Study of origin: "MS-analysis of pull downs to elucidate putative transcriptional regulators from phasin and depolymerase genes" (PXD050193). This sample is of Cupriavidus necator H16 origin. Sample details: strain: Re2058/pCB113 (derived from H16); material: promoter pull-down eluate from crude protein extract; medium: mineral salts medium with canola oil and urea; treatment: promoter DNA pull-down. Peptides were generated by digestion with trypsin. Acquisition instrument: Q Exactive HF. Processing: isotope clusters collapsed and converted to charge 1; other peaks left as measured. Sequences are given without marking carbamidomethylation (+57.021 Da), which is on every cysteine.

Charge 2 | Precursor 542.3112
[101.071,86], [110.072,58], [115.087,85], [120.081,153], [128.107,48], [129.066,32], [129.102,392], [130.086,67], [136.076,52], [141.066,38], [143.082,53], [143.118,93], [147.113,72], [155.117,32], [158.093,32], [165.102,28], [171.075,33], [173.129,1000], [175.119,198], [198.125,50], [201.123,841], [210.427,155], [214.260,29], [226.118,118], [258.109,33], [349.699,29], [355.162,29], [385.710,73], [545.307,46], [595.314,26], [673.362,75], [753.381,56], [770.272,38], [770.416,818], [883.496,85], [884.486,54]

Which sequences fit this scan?
TVIPQEQIR, very strong

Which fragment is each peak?
imm Q = 101.071 | y1-NH3 = 158.093 | a2 = 173.129 | y1 = 175.119 | int(PQ-CO) = 198.125 | b2 = 201.123 | int(PQ) = 226.118 | int(QE) = 258.109 | int(PQE) = 355.162 | y6^2 = 385.710 | y4 = 545.307 | y5 = 673.362 | y6 = 770.416 | y7 = 883.496

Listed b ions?
b2.

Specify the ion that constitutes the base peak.
At m/z 173.129: a2, corresponding to the first 2 residues (TV), charge 1+, minus CO.

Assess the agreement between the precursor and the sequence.
Theoretical m/z 542.3115; mass error -0.5 ppm.